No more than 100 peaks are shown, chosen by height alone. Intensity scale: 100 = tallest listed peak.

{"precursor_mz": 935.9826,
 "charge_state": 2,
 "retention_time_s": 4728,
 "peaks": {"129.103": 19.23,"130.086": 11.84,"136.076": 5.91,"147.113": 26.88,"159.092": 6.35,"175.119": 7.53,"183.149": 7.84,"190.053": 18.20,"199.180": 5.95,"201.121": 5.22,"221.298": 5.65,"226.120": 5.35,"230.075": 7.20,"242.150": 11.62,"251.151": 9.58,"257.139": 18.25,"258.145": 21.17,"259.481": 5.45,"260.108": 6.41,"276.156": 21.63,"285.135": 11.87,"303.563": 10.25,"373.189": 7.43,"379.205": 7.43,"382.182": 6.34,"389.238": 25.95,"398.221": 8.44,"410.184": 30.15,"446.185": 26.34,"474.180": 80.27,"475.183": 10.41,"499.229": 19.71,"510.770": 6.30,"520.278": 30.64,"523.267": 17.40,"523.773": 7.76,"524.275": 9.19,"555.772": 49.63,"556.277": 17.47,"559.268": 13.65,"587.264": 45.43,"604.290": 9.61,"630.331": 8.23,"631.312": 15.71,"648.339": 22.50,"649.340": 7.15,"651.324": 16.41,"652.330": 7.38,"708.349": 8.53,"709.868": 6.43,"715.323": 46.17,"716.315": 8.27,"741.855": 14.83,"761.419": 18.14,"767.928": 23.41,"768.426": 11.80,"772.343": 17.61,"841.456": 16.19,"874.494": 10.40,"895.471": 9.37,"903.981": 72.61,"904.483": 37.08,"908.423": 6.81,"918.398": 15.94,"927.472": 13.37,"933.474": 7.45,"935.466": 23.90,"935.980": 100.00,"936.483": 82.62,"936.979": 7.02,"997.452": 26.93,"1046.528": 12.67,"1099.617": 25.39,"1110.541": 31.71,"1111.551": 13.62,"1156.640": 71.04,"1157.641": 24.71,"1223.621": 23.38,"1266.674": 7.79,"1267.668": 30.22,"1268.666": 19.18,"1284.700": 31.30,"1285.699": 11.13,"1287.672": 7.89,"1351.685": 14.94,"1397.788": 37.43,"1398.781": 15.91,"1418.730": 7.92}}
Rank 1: (ac)-M(ox)FHLQGPQLLQMLEK
Match confidence: 0.99
Monoisotopic mass: 1869.9481 Da; Error: +1.4 ppm; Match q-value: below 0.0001; Residues the ladder does not order: P7-Q8
Peak annotations: 147.113: y1; 276.156: y2; 389.238: y3; 520.278: y4; 648.339: y5; 761.419: y6; 874.494: y7; 1099.617: y9; 1156.640: y10; 1284.700: y11; 1397.788: y12; 767.928: y13^2+; 841.456: y14^2+; 190.053: b1; 474.180: b3; 587.264: b4; 715.323: b5; 772.343: b6; 997.452: b8; 499.229: b8^2+; 1110.541: b9; 555.772: b9^2+; 1223.621: b10; 1351.685: b11; 741.855: b12^2+; 129.103: y1-H2O; 130.086: y1-NH3; 258.145: y2-H2O; 630.331: y5-H2O; 631.312: y5-NH3; 1266.674: y11-H2O; 1267.668: y11-NH3; 410.184: b3-CH4SO; 523.267: b4-CH4SO; 651.324: b5-CH4SO; 708.349: b6-CH4SO; 1418.730: b12-CH4SO; 446.185: a3; 559.268: a4; 903.981: precursor-CH4SO^2+; 927.472: precursor-NH3^2+; 935.980: precursor^2+; 226.120: int(PQ); 242.150: int(LQ); 251.151: int(HL); 257.139: int(FH-CO); 260.108: int(QM); 285.135: int(FH); 373.189: int(LQM); 398.221: int(FHL); 475.183: b3 13C; 524.275: b4-CH4SO 13C; 556.277: b9^2+ 13C; 649.340: y5 13C; 652.330: b5-CH4SO 13C; 768.426: y13^2+ 13C; 904.483: precursor-CH4SO^2+ 13C; 936.483: precursor^2+ 13C; 936.979: precursor^2+ 13C2; 1111.551: b9 13C; 1157.641: y10 13C; 1268.666: y11-NH3 13C; 1285.699: y11 13C; 1398.781: y12 13C

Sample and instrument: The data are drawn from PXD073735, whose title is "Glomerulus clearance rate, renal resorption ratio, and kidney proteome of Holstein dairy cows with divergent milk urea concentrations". The sample was taken from Bos taurus. The sample: strain: German Holstein; material: kidney cortex and medulla; medium: total mixed ration, 15% crude protein. Protein digestion was performed with trypsin. MS instrument: Q Exactive HF.